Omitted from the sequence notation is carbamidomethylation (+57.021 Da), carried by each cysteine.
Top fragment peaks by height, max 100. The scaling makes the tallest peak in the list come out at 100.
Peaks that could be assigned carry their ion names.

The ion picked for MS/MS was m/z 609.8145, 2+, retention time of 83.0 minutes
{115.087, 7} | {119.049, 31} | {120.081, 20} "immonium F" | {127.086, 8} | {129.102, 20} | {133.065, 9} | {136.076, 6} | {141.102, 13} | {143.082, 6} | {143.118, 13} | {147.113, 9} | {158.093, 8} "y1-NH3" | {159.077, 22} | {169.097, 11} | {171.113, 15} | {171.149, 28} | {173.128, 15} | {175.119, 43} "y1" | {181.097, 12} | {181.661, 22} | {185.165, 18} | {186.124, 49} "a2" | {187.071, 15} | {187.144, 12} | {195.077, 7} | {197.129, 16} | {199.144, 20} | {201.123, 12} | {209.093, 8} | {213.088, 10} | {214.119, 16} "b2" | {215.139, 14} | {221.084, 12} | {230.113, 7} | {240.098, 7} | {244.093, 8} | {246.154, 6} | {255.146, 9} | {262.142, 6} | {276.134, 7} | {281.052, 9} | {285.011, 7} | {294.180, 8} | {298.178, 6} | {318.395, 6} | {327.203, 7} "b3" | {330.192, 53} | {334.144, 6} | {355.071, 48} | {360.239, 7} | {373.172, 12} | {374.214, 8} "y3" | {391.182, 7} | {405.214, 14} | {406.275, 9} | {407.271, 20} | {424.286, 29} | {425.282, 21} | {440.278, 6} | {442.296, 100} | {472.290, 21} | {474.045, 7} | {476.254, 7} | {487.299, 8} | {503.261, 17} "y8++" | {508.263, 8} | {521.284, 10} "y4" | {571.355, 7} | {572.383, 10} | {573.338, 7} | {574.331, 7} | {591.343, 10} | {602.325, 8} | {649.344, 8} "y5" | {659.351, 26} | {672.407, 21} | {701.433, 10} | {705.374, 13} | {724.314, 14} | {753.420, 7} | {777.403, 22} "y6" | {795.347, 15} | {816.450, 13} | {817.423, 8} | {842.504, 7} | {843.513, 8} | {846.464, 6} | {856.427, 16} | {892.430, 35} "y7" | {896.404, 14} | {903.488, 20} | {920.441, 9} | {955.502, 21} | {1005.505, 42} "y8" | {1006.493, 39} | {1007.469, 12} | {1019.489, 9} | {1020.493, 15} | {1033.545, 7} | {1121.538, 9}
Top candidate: NVIDQQFAQR
Confidence: 0.99
Modified residues: none
Formula: C52H83N17O17
Theoretical neutral mass: 1217.6153 Da
Precursor mass error: -0.7 ppm
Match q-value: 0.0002

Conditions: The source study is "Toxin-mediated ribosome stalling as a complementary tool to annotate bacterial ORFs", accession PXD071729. The sample analysed here came from Mycobacterium tuberculosis H37Rv. The peptides come from proteins digested with trypsin. MS used: Orbitrap Eclipse.